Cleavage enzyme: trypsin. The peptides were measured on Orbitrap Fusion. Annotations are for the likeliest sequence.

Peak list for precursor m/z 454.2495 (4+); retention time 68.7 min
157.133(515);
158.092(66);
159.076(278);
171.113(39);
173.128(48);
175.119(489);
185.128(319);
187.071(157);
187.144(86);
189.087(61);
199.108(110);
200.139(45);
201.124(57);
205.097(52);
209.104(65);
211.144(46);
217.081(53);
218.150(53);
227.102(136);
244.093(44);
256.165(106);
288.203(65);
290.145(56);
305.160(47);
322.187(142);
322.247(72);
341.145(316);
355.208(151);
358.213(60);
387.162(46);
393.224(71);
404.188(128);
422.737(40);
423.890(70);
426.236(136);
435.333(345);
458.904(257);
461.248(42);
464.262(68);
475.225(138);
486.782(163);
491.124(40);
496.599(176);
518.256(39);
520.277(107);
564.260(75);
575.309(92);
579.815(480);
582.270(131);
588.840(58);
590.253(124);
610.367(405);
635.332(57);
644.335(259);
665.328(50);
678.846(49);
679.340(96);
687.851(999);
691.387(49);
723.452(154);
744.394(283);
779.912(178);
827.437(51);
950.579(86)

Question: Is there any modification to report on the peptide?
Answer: No reportable modification.

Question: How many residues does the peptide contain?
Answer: Length: 17 residues.

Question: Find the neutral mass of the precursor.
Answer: 1812.969 Da [(m/z − 1.00728) × 4].

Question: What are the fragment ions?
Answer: 175.12 = y1+; 358.21 = y6++; 422.74 = y7++; 486.78 = y8++; 579.82 = y10++; 644.34 = y11++; 687.85 = y12++; 458.90 = y12+++; 744.39 = y13++; 496.60 = y13+++; 779.91 = y14++; 520.28 = y14+++; 256.17 = b3+; 158.09 = y1-NH3+; 827.44 = y7-NH3+; 635.33 = y11-H2O++; 678.85 = y12-H2O++; 679.34 = y12-NH3++; 157.13 = int AL-CO; 173.13 = int LS-CO; 185.13 = int AL; 189.09 = int SE-CO; 201.12 = int LS; 217.08 = int SE

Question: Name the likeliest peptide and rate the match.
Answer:
- AALALSEGEKEALRAER (confidence 99%)
Probable second peptide in the scan: GEPENIIGVVHAK/3 at m/z 454.92, with 187.07 = b2+; 218.15 = y2+; 355.21 = y3+; 610.37 = y6+; 723.45 = y7+; 950.58 = y9+